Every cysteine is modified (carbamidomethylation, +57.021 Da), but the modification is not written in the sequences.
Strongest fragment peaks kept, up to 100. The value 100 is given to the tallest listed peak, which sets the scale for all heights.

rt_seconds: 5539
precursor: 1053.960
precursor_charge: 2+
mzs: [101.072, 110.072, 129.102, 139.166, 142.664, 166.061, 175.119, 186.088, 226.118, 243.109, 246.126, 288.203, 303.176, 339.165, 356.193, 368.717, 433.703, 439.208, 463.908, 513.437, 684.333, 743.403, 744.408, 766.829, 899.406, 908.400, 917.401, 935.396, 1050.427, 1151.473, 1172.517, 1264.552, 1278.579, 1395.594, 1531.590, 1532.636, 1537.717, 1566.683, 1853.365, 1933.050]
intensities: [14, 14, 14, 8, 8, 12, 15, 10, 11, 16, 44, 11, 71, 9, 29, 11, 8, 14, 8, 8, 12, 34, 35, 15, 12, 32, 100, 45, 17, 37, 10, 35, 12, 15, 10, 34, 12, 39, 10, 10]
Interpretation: CLPGFHMLTDAGCTQDQR
Assignment confidence: very strong
Modified residues: only the fixed ones; Chemical formula: C86H135N27O29S3; Bond coverage: 9 of 17; Organism: Homo sapiens
Fragment ions: 175.119 (y1), 303.176 (y2), 935.396 (y8), 1050.427 (y9), 1151.473 (y10), 1264.552 (y11), 1395.594 (y12), 766.829 (y13^2+), 917.401 (y16^2+), 1172.517 (b10), 908.400 (y16-H2O^2+), 246.126 (a2), 439.208 (int(PGFH)), 101.072 (imm(Q)), 110.072 (imm(H))

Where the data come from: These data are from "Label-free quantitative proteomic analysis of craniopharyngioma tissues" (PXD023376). This one is from Homo sapiens. Frozen tumor tissue digested with trypsin; label-free nanoLC-MS/MS on Ultimate 3000 RSLC with EASY-Spray C18 50 cm column coupled to Q Exactive Plus, data-dependent top-15 HCD acquisition. The sample: material: tumor tissue; clinical group: adamantinomatous craniopharyngioma. Digested with trypsin. Mass spectrometer: Q Exactive Plus. Fragmentation method: HCD.